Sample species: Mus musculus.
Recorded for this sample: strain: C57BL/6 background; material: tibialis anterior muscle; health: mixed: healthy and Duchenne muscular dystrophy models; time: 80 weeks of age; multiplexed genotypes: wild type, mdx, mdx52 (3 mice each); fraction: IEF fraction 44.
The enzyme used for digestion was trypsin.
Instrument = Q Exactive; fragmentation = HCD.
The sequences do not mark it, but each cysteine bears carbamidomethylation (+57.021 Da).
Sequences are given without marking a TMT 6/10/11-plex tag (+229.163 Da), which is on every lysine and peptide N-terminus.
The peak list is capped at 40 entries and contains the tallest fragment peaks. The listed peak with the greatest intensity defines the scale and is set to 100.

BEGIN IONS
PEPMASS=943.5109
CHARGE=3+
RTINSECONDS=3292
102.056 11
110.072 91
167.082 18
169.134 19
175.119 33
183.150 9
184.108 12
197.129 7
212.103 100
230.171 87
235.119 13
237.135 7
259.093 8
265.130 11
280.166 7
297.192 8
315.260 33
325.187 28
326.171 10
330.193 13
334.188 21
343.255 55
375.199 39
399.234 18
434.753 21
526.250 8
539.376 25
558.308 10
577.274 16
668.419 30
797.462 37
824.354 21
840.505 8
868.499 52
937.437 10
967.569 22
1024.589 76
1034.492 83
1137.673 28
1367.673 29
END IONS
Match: LPVEEAVGIPNIPVHPIGYNDAER
Conf.: almost certain
Elemental formula: C125[13C]4H203N32[15N]O38 | Theoretical neutral mass: 2827.5071 Da | Error: +1.3 ppm | Backbone bonds with an ion: 14 of 23 | Protein: N-acetylated-alpha-linked acidic dipeptidase 2 (Naalad2, Q9CZR2) | Location: 271-294 | Order not fixed by the main ion series: P2-V3, P10-I12, P13-H15, G18-D21, A22-E23
Peak annotations: 212.103 (int. PN), 110.072 (immonium H), 230.171 (whole tag), 1034.492 (y9), 1024.589 (b8), 343.255 (b1), 868.499 (b6), 375.199 (y3), 797.462 (b5), 315.260 (a1), 175.119 (y1), 668.419 (b4), 1367.673 (y12), 1137.673 (b9), 325.187 (int. IPN), 539.376 (b3), 967.569 (b7), 824.354 (y7), 334.188 (int. PVH), 169.134 (int. PV-CO), 577.274 (y10-H2O^2), 235.119 (int. HP), 184.108 (int. PN-CO), 102.056 (immonium E), 937.437 (y8), 326.171 (int. PVE), 259.093 (int. EE), 840.505 (a6), 526.250 (int. PVEEA), 197.129 (int. PV), 237.135 (int. VH)